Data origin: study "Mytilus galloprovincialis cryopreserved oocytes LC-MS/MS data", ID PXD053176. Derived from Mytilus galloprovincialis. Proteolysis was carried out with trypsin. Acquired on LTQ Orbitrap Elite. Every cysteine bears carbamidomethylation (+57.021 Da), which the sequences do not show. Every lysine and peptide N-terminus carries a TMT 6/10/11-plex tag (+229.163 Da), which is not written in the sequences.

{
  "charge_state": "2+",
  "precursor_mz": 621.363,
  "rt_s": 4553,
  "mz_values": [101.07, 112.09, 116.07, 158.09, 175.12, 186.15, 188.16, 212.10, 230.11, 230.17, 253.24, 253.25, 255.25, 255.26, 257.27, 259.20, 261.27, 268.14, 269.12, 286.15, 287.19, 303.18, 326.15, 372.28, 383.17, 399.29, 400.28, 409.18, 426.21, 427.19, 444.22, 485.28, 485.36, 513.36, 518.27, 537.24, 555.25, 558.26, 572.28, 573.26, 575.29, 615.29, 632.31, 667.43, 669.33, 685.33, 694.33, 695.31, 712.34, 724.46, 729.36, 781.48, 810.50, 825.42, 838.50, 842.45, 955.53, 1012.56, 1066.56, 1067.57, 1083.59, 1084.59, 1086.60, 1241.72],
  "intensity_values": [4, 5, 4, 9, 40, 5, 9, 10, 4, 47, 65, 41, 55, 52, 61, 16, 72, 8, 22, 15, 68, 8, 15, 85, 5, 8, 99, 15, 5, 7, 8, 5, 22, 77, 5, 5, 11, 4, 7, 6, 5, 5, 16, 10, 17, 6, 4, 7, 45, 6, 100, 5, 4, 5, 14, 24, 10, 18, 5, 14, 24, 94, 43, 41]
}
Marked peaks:
  101.07 Imm-Q
  112.09 Imm-R-NH3
  158.09 y1-NH3
  175.12 y1
  212.10 int(PGG)
  230.11 int(TQ)
  230.17 intact tag
  259.20 a1
  269.12 int(PGGG)
  286.15 y2-NH3
  287.19 b1
  303.18 y2
  326.15 int(PGGGG)
  372.28 a2
  400.28 b2
  427.19 int(PGGGGT)
  444.22 y4-NH3
  485.36 a3
  513.36 b3
  518.27 y5
  558.26 y6-NH3
  575.29 y6
  615.29 y7-NH3
  632.31 y7
  667.43 b5
  712.34 y8-NH3
  724.46 b6
  729.36 y8
  781.48 b7
  825.42 y9-NH3
  838.50 b8
  842.45 y9
  955.53 y10
  1241.72 precursor
Best match: GIIPGGGGTQR
Estimated probability: 99%
Other contenders: none in contention
PTMs: only the fixed ones
Matched intensity: 56%
Bond coverage: 10 of 10
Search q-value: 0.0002
Neutral mass: 1240.711 Da
Residues the ladder does not order: none